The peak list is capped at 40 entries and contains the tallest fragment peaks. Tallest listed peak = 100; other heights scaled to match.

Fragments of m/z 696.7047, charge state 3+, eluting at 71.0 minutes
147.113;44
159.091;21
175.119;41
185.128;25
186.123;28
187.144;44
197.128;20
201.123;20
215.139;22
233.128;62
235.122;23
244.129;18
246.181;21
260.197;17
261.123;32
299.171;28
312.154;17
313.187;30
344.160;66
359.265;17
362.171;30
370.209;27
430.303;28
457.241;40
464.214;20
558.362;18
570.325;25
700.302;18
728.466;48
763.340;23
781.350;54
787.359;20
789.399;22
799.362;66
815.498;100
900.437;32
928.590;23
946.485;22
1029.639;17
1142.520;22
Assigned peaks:
| m/z | ion |
|---|---|
| 147.113 | y1 +K |
| 246.181 | y2 +V |
| 359.265 | y3 +L |
| 430.303 | y4 +A |
| 558.362 | y5 +Q |
| 728.466 | y7 +GI |
| 815.498 | y8 +S |
| 928.590 | y9 +I |
| 1029.639 | y10 +T |
| 186.123 | b1 +[+57.0215]-K |
| 464.214 | b3 +YD |
| 799.362 | b6 +FST |
| 781.350 | b6-H2O |
| 1142.520 | b9-H2O |
| 185.128 | int AL |
| 187.144 | int TI-CO |
| 197.128 | int TI-H2O |
| 201.123 | int IS |
| 215.139 | int TI |
| 233.128 | int PY-CO |
| 261.123 | int PY |
| 299.171 | int GIQ |
| 313.187 | int IQA |
| 344.160 | int TPY-H2O |
| 362.171 | int TPY |
| 370.209 | int GIQA |
Proposed peptide: [+57.0215]-KYDFSTPYTISGIQALVK
Confidence in the match: fairly high, 85%
Other candidates: K[+57.0215]YDFSTPYTISGIQALVK, very low, 5%
Positional isomers that this scan does not fully resolve.
Modified residues: carbamidomethylation on the N-terminus; Formula: C97H150N22O29; Mass error: -0.8 ppm; Intensity explained: 73%; Backbone bonds with an ion: 12 of 17; Protein match: L-cystine-binding protein TcyJ (tcyJ, P0AEM9); Organism: Escherichia coli; Residues whose order the peaks leave open: Y2-D3, F4-T6, P7-Y8, G12-I13

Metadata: Organism of origin: Escherichia coli. Peptides were produced with trypsin as the protease. Spectra from Q Exactive, fragmentation method HCD.